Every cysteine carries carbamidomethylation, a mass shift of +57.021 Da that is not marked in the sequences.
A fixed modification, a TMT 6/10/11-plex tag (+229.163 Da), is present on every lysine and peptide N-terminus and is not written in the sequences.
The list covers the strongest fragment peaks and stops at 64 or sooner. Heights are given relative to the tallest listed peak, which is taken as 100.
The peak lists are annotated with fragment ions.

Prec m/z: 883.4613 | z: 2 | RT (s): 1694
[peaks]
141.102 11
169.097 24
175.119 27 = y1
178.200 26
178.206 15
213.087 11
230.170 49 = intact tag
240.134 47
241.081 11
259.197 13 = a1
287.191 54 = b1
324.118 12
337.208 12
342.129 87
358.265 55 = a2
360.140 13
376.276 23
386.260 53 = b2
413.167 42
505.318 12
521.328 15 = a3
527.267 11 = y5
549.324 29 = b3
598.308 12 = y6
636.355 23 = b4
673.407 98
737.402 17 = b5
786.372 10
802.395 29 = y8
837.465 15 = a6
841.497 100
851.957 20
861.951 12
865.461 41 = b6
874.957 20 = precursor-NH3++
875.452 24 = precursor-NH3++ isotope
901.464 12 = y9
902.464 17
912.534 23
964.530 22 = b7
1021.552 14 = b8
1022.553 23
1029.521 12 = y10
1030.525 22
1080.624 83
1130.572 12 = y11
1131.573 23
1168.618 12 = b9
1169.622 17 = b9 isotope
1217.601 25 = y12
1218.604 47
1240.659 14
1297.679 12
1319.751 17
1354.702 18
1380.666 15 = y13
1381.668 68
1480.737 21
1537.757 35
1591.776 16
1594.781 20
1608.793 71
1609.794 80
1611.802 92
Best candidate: GVYSTQVGFAGGHTR
Confidence: confident
Modified residues: only the fixed ones
Error: -1.7 ppm
Protein: Mitochondrial peptide methionine sulfoxide reductase (Msra, Q9D6Y7)
Protein positions: 85-99
Observed mass: 1764.908 Da
Residues the ladder does not order: G11-T14

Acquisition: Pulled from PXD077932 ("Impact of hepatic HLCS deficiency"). This sample is of Mus musculus origin. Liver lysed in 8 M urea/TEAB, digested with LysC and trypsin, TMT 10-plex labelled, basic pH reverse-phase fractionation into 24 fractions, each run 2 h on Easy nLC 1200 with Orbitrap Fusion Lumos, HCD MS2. Sample details: run type: fraction series; material: liver; genotype: Hlcs floxed; time: 24 h fasted; tmt mix: eGFP-injected control and iCre-injected Hlcs liver knockout; fraction: 2. Digestion of the proteins employed trypsin. MS2 spectra: HCD, acquired on Orbitrap Fusion Lumos.